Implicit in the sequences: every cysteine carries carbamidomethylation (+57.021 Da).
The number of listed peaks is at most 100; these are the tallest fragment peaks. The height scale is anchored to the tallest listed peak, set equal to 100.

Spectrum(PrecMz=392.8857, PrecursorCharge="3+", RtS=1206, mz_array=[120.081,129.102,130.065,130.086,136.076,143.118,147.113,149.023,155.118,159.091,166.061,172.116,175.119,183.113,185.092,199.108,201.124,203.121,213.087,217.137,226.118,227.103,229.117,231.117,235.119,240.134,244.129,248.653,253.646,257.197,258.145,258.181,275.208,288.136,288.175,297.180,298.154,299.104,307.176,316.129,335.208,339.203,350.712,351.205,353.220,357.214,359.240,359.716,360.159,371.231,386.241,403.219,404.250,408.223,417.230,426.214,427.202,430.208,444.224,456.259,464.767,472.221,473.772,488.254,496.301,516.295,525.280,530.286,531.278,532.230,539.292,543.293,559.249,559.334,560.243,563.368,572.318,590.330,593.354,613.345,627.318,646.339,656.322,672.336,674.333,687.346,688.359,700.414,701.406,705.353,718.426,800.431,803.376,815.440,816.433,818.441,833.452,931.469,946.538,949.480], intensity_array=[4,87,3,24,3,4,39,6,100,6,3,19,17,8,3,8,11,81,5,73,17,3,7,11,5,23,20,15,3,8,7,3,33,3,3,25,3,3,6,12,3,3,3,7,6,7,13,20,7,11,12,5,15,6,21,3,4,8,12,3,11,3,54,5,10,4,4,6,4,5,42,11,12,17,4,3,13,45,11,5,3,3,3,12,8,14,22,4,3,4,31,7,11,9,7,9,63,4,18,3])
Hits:
1. VMLDKWEKK (confidence 0.99)
Mods: none
Elemental formula: C54H89N13O14S
Calculated mass: 1175.6373 Da
Intensity explained: 60%
Cleavages seen: 8 of 8
Protein: Cytochrome P450 4B1 (Cyp4b1, Q64462)
Protein positions: 163-171
Measured neutral mass: 1175.635 Da
Order not shown by the fragments: none
Marked peaks: 147.113 y1; 275.208 y2; 404.250 y3; 590.330 y4; 718.426 y5; 359.716 y5^2+; 833.452 y6; 417.230 y6^2+; 946.538 y7; 473.772 y7^2+; 539.292 y8^2+; 231.117 b2; 129.102 y1-18; 130.086 y1-17; 257.197 y2-18; 258.181 y2-17; 386.241 y3-18; 572.318 y4-18; 700.414 y5-18; 701.406 y5-17; 350.712 y5-18^2+; 351.205 y5-17^2+; 815.440 y6-18; 816.433 y6-17; 408.223 y6-18^2+; 464.767 y7-18^2+; 530.286 y8-18^2+; 203.121 a2; 201.124 int LD-28; 229.117 int LD; 240.134 int EK-18; 244.129 int DK; 258.145 int EK; 288.136 int WE-28; 316.129 int WE; 357.214 int LDK; 360.159 int MLD; 426.214 int KWE-18; 430.208 int DKW; 444.224 int KWE; 488.254 int MLDK; 543.293 int LDKW; 559.249 int DKWE; 159.091 immonium W

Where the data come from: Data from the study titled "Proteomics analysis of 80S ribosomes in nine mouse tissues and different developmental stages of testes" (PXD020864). The sample under study is from Mus musculus. The sample: material: kidney; time: adult; extract: 80S ribosome (monosome) proteins. The proteins were cleaved with trypsin. Run on Orbitrap Fusion Lumos, fragmented with HCD.